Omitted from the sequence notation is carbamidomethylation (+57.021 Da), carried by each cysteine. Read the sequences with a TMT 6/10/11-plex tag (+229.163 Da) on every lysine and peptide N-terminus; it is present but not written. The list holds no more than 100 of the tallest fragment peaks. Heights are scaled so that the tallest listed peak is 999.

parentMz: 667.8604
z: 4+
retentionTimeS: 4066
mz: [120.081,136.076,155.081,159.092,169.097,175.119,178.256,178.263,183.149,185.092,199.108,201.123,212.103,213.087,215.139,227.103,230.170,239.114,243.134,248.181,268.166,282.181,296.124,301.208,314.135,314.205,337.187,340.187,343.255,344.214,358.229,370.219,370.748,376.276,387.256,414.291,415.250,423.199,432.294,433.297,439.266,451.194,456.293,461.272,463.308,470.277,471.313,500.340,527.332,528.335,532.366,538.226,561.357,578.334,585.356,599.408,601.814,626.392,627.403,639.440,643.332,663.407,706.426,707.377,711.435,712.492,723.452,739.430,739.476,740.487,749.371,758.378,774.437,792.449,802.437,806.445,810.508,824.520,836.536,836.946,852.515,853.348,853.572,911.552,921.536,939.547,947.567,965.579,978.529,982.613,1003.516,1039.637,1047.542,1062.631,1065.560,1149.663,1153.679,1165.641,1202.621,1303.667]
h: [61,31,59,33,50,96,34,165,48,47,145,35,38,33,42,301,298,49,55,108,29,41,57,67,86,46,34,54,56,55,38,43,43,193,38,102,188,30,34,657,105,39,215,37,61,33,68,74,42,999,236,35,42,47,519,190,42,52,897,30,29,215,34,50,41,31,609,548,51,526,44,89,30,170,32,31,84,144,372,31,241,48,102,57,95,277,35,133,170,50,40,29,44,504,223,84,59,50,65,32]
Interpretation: AINVLLEGNPDTHSWEMVGK - 99%
Modifications: only the fixed ones
Theoretical neutral mass: 2667.4096 Da
Mass error: +1.1 ppm
Backbone bonds with an ion: 18 of 19
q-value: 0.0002
Residues whose order the peaks leave open: P10-D11
Fragment ions:
m/z 528.335: b3+
m/z 627.403: b4+
m/z 433.297: y2+
m/z 740.487: b5+
m/z 230.170: whole tag
m/z 532.366: y3+
m/z 1065.560: y7+
m/z 663.407: y4+
m/z 376.276: y1+
m/z 599.408: a4+
m/z 978.529: y6+
m/z 792.449: y5+
m/z 965.579: b7-NH3+
m/z 853.572: b6+
m/z 414.291: b2+
m/z 758.378: y11++
m/z 314.135: internal PDT
m/z 500.340: a3+
m/z 301.208: b1+
m/z 1202.621: y8+
m/z 1153.679: b9+
m/z 296.124: internal PDT-H2O
m/z 243.134: internal LE
m/z 982.613: b7+
m/z 239.114: internal TH
m/z 185.092: internal PD-CO
m/z 1047.542: y7-H2O+
m/z 749.371: y11-H2O++
m/z 215.139: internal LE-CO
m/z 601.814: y8++
m/z 1003.516: b16++
m/z 451.194: internal PDTH
m/z 212.103: internal NP
m/z 538.226: internal PDTHS
m/z 213.087: internal PD
m/z 159.092: W immonium
m/z 802.437: b13++
m/z 1303.667: y9+
m/z 836.946: b14-H2O++
m/z 712.492: a5+
m/z 774.437: y5-H2O+
m/z 643.332: y9-H2O++
m/z 1039.637: b8+
Likely also present: NALGPGLSPELGPLPALR (3+, m/z 667.73): y1+ 175.119, b2+ 415.250, y4+ 456.293, b4+ 585.356, y7+ 723.452, b6+ 739.430, y8+ 836.536, b7+ 852.515, b8+ 939.547, y10+ 1062.631, y11+ 1149.663, b10+ 1165.641

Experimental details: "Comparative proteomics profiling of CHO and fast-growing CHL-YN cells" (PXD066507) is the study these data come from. The sample was obtained from Cricetulus griseus. Sample conditions: tmt channels: CHO-K1-IgG cells, CHL-YN-IgG cells, lung tissue (triplicates); fraction: 12. Digested with trypsin. Instrument = Orbitrap Fusion Lumos; fragmentation = HCD.